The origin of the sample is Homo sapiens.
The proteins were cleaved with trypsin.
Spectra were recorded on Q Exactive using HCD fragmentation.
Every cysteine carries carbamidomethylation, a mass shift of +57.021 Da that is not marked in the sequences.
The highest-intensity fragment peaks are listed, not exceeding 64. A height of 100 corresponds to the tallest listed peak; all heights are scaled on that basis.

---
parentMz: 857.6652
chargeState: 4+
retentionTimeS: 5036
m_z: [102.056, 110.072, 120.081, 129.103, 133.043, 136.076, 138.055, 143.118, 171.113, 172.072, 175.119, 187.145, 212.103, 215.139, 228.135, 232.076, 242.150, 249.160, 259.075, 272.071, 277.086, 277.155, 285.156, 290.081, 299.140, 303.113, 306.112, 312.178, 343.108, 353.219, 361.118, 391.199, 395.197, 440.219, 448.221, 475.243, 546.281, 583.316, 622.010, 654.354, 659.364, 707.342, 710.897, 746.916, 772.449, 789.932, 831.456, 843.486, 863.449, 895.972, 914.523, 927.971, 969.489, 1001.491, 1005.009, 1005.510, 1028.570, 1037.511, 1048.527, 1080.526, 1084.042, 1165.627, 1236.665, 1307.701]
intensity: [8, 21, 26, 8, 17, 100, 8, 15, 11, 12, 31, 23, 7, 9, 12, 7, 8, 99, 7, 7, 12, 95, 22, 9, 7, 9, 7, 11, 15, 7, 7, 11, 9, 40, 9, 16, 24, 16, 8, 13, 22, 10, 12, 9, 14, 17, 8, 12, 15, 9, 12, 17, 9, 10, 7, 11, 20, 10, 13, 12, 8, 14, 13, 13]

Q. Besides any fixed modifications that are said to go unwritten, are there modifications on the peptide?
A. The answer is yes: oxidation on M14 and oxidation on M16.

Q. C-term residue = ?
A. R, that is, arginine.

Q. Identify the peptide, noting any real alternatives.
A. LYYLNGIECAASAM[+15.9949]EM[+15.9949]SAIAAHNAALLAYHR (very strong)

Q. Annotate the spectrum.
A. 102.056 = imm. E, 110.072 = imm. H, 133.043 = imm. C(cam), 136.076 = imm. Y, 143.118 = int. GI-CO, 171.113 = int. GI, 172.072 = int. NG, 175.119 = y1, 228.135 = int. LN, 232.076 = int. CA, 249.160 = a2, 259.075 = int. M[+15.9949]E-H2O, 272.071 = int. EC-H2O, 277.086 = int. M[+15.9949]E, 277.155 = b2, 285.156 = int. LNG, 290.081 = int. EC, 303.113 = int. CAA, 306.112 = int. SAM[+15.9949], 312.178 = y2, 343.108 = int. ECA-H2O, 361.118 = int. ECA, 391.199 = int. YLN, 440.219 = b3, 448.221 = int. YLNG, 475.243 = y3, 546.281 = y4, 583.316 = y10++, 654.354 = y12++, 659.364 = y5, 707.342 = b6-NH3, 710.897 = y13++, 772.449 = y6, 789.932 = y15++, 831.456 = y16-CH4SO++, 843.486 = y7, 863.449 = y16++, 895.972 = y17-CH4SO++, 914.523 = y8, 927.971 = y17++, 969.489 = y18-CH4SO++, 1001.491 = y18++, 1028.570 = y9, 1048.527 = y20-CH4SO++, 1080.526 = y20++, 1165.627 = y10, 1236.665 = y11, 1307.701 = y12

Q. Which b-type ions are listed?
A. b2 and b3.

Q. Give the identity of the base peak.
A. It is imm. Y at m/z 136.076: the immonium ion of tyrosine.

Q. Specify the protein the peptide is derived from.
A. Prenylcysteine oxidase 1 (PCYOX1, Q9UHG3), residues 454 to 484.